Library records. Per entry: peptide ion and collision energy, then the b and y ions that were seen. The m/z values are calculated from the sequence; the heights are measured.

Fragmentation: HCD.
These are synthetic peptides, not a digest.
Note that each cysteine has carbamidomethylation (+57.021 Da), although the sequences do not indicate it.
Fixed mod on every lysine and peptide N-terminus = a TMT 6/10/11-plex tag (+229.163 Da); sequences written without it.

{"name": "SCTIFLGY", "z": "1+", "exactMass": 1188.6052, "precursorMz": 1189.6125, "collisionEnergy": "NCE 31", "data": [[317.20,7,"b1"],[477.23,11,"b2"],[578.28,55,"b3"],[691.36,79,"b4"],[838.43,100,"b5"],[951.52,46,"b6"],[1008.54,19,"b7"]]}

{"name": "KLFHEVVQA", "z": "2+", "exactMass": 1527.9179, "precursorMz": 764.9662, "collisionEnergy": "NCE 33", "data": [[218.11,4,"y2"],[317.18,2,"y3"],[492.82,15,"b4(2+)"],[557.34,95,"b5(2+)"],[587.43,3,"b1"],[606.88,100,"b6(2+)"],[656.41,76,"b7(2+)"],[682.35,2,"y6"],[700.51,3,"b2"],[720.44,34,"b8(2+)"],[847.58,4,"b3"],[984.64,2,"b4"],[1113.68,2,"b5"],[1212.75,2,"b6"],[1311.82,2,"b7"]]}

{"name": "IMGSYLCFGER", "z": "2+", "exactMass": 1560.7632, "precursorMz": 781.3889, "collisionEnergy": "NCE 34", "data": [[175.12,63,"y1"],[343.25,95,"b1"],[361.18,6,"y3"],[474.29,41,"b2"],[508.25,13,"y4"],[531.32,13,"b3"],[618.35,27,"b4"],[668.28,8,"y5"],[894.50,42,"b6"],[944.43,11,"y7"],[1031.46,9,"y8"],[1054.53,33,"b7"],[1088.48,49,"y9"],[1201.59,12,"b8"],[1219.52,100,"y10"],[1258.62,5,"b9"],[1387.66,20,"b10"]]}

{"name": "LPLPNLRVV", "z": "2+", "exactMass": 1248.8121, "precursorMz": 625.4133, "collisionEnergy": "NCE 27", "data": [[217.15,1,"y2"],[343.25,100,"b1"],[454.29,1,"y8(2+)"],[517.34,21,"b7(2+)"],[553.39,10,"b3"],[566.87,12,"b8(2+)"],[697.44,3,"y6"],[764.49,1,"b5"],[907.57,37,"y8"]]}

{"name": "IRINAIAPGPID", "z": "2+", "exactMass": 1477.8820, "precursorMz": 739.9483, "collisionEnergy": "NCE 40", "data": [[247.13,20,"y2"],[343.25,33,"b1"],[344.18,100,"y3"],[401.20,38,"y4"],[455.81,60,"b6(2+)"],[491.32,76,"b7(2+)"],[498.26,65,"y5"],[499.36,24,"b2"],[539.85,18,"b8(2+)"],[568.36,72,"b9(2+)"],[616.89,10,"b10(2+)"],[726.48,23,"b4"],[797.52,65,"b5"],[910.60,72,"b6"],[981.64,78,"b7"],[1135.71,47,"b9"]]}

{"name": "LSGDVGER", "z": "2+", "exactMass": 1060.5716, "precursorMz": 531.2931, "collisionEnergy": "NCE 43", "data": [[175.12,100,"y1"],[304.16,1,"y2"],[343.25,17,"b1"],[361.18,4,"y3"],[430.29,6,"b2"],[460.25,78,"y4"],[487.31,6,"b3"],[602.33,81,"b4"],[632.30,3,"y6"],[701.40,7,"b5"],[719.33,12,"y7"],[758.42,13,"b6"]]}

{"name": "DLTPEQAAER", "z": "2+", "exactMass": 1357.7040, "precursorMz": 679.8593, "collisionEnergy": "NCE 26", "data": [[175.12,100,"y1"],[559.33,100,"b3"],[785.42,100,"b5"],[800.39,100,"y7"],[1184.60,100,"b9"]]}

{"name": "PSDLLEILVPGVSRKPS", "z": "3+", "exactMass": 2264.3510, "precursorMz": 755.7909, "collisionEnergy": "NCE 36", "data": [[203.10,3,"y2"],[528.82,59,"y8(2+)"],[529.28,22,"b3"],[560.36,6,"y3"],[578.36,10,"y9(2+)"],[634.90,10,"y10(2+)"],[642.37,19,"b4"],[691.44,14,"y11(2+)"],[755.45,81,"b5"],[812.50,6,"y13(2+)"],[869.05,23,"y14(2+)"],[884.49,74,"b6"],[926.56,4,"y15(2+)"],[997.58,32,"b7"],[1056.64,100,"y8"],[1110.66,19,"b8"],[1155.70,11,"y9"],[1209.73,9,"b9"],[1268.79,6,"y10"]]}

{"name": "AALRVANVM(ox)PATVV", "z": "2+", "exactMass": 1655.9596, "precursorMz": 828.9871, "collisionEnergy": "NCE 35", "data": [[217.15,17,"y2"],[301.21,23,"b1"],[318.20,5,"y3"],[372.24,12,"b2"],[463.29,21,"b7(2+)"],[485.33,13,"b3"],[486.29,28,"y5"],[512.83,43,"b8(2+)"],[586.34,100,"b9(2+)"],[634.87,13,"b10(2+)"],[641.43,15,"b4"],[670.39,65,"b11(2+)"],[720.91,49,"b12(2+)"],[770.45,11,"b13(2+)"],[811.54,8,"b6"],[925.58,20,"b7"],[1024.65,31,"b8"],[1171.68,24,"b9"],[1339.77,5,"b11"]]}

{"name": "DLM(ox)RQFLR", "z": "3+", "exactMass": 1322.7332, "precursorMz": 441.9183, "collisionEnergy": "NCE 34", "data": [[175.12,54,"y1"],[288.20,13,"y2"],[345.20,64,"b1"],[360.22,7,"y5(2+)"],[381.21,4,"b4(2+)"],[435.27,24,"y3"],[445.24,4,"b5(2+)"],[458.28,100,"b2"],[490.28,4,"y7(2+)"],[518.78,3,"b6(2+)"],[563.33,29,"y4"],[575.32,2,"b7(2+)"],[605.32,2,"b3"]]}

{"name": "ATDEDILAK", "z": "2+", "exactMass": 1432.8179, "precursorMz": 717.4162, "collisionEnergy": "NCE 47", "data": [[301.21,42,"b1"],[376.28,34,"y1"],[402.26,11,"b2"],[447.31,28,"y2"],[517.28,51,"b3"],[560.40,14,"y3"],[646.32,12,"b4"],[673.48,8,"y4"],[761.35,100,"b5"],[788.51,1,"y5"],[874.44,10,"b6"],[917.55,1,"y6"],[987.52,4,"b7"]]}

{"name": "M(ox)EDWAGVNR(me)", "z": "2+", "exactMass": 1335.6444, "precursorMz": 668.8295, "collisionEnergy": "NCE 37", "data": [[189.13,100,"y1"],[303.18,5,"y2"],[377.21,6,"b1"],[402.25,4,"y3"],[459.27,19,"y4"],[530.30,19,"y5"],[621.28,11,"b3"],[716.38,85,"y6"],[807.35,6,"b4"],[831.41,16,"y7"],[935.41,14,"b6"],[960.45,19,"y8"],[1034.48,4,"b7"]]}

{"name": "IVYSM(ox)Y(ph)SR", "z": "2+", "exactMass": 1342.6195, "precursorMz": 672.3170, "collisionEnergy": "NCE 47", "data": [[175.12,64,"y1"],[262.15,18,"y2"],[343.25,100,"b1"],[442.32,70,"b2"],[505.18,20,"y3"],[605.39,35,"b3"],[692.42,26,"b4"]]}